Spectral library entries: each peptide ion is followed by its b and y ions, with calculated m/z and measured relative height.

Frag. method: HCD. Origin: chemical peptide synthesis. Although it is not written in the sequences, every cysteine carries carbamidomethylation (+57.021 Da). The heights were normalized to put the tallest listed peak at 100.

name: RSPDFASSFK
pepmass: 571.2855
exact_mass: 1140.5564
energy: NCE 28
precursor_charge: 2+
m_z: [147.113, 244.140, 294.181, 302.148, 337.666, 381.213, 449.719, 456.220, 468.245, 539.282, 603.289, 674.326, 686.351, 761.358, 801.378, 848.390, 898.430, 985.463, 995.458]
int: [71, 7, 52, 2, 21, 25, 2, 64, 23, 10, 26, 38, 45, 37, 2, 100, 17, 16, 93]
annotation: ["y1", "b2", "y2", "b5^2+", "b6^2+", "y3", "y8^2+", "b4", "y4", "y5", "b5", "b6", "y6", "b7", "y7", "b8", "y8", "y9", "b9"]

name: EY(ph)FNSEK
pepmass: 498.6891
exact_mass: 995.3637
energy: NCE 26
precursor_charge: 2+
m_z: [147.113, 276.155, 363.187, 373.080, 477.230, 624.299, 634.191, 867.328]
int: [55, 25, 100, 18, 72, 81, 2, 15]
annotation: ["y1", "y2", "y3", "b2", "y4", "y5", "b4", "y6"]

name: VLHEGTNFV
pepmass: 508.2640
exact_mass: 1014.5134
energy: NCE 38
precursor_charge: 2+
m_z: [118.086, 213.160, 240.134, 265.155, 350.219, 479.261, 536.283, 637.330, 751.373, 898.442]
int: [58, 4, 6, 30, 100, 37, 23, 21, 59, 6]
annotation: ["y1", "b2", "b4^2+", "y2", "b3", "b4", "b5", "b6", "b7", "b8"]

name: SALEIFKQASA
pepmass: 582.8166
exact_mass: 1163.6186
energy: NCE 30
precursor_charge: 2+
m_z: [159.076, 177.087, 248.124, 272.160, 376.183, 382.719, 395.229, 401.203, 459.258, 494.777, 503.782, 504.278, 514.287, 538.293, 651.346, 661.356, 764.430, 893.473, 988.546, 1006.557]
int: [67, 65, 6, 69, 16, 7, 5, 86, 11, 6, 3, 52, 21, 3, 100, 8, 83, 57, 21, 10]
annotation: ["b2", "y2", "y3", "b3", "y4", "y7^2+", "b7^2+", "b4", "b8^2+", "b9^2+", "y9^2+", "y5", "b5", "b10^2+", "y6", "b6", "y7", "y8", "b9", "y9"]

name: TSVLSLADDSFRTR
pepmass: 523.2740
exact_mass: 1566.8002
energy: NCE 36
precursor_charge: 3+
m_z: [175.119, 189.087, 276.167, 288.155, 333.688, 391.201, 448.715, 484.233, 540.775, 584.291, 640.833, 666.368, 690.367, 733.884, 781.395, 896.422, 967.459, 1167.575]
int: [8, 20, 5, 6, 32, 31, 5, 16, 23, 100, 84, 8, 35, 13, 4, 3, 4, 1]
annotation: ["y1", "b2", "y2", "b3", "y5^2+", "y6^2+", "y7^2+", "y8^2+", "y9^2+", "y10^2+", "y11^2+", "y5", "y12^2+", "y13^2+", "y6", "y7", "y8", "y10"]

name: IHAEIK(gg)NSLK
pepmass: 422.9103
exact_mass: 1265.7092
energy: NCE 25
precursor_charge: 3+
m_z: [147.113, 226.119, 251.150, 260.197, 322.187, 347.229, 352.208, 403.730, 408.751, 451.230, 460.751, 461.272, 473.272, 504.267, 508.790, 560.809, 564.314, 703.410, 806.452, 816.494, 945.536, 1007.527, 1016.573]
int: [36, 1, 64, 13, 16, 23, 8, 13, 13, 62, 3, 100, 2, 5, 18, 2, 36, 18, 3, 7, 2, 1, 1]
annotation: ["y1", "b4^2+", "b2", "y2", "b3", "y3", "y5^2+", "b6^2+", "y6^2+", "b4", "b7^2+", "y4", "y7^2+", "b8^2+", "y8^2+", "b9^2+", "b5", "y5", "b6", "y6", "y7", "b8", "y8"]

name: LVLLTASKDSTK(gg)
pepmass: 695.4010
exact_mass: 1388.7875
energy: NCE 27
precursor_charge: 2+
m_z: [213.160, 261.156, 326.244, 362.203, 439.328, 476.241, 532.783, 564.262, 589.325, 638.859, 692.357, 779.389, 850.427, 951.474, 1064.558, 1177.642]
int: [61, 32, 57, 11, 12, 11, 9, 8, 26, 10, 10, 35, 51, 100, 47, 41]
annotation: ["b2", "y1", "b3", "y2", "b4", "y8^2+", "y9^2+", "y4", "y10^2+", "y11^2+", "y5", "y6", "y7", "y8", "y9", "y10"]

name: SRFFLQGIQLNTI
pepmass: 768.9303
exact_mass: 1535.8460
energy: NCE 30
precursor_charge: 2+
m_z: [132.102, 233.150, 347.193, 391.209, 418.724, 475.266, 538.277, 539.296, 588.335, 595.838, 651.361, 703.383, 779.420, 836.441, 949.525, 1077.584, 1190.668, 1304.711]
int: [8, 45, 8, 7, 10, 15, 12, 18, 8, 17, 38, 20, 76, 40, 79, 100, 55, 32]
annotation: ["y1", "y2", "y3", "b3", "b7^2+", "b8^2+", "b4", "b9^2+", "y5", "b10^2+", "b5", "b12^2+", "b6", "b7", "b8", "b9", "b10", "b11"]

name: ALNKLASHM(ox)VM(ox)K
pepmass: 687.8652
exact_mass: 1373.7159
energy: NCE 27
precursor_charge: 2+
m_z: [147.113, 185.128, 294.148, 393.217, 427.266, 540.252, 540.350, 595.805, 611.388, 614.812, 652.347, 677.311, 764.343, 835.380, 948.464, 982.514, 1081.582, 1190.602]
int: [13, 8, 24, 15, 100, 12, 37, 79, 17, 19, 17, 20, 35, 52, 70, 10, 26, 12]
annotation: ["y1", "b2", "y2", "y3", "b4", "y4", "b5", "y10^2+", "b6", "b11^2+", "y11^2+", "y5", "y6", "y7", "y8", "b9", "b10", "y10"]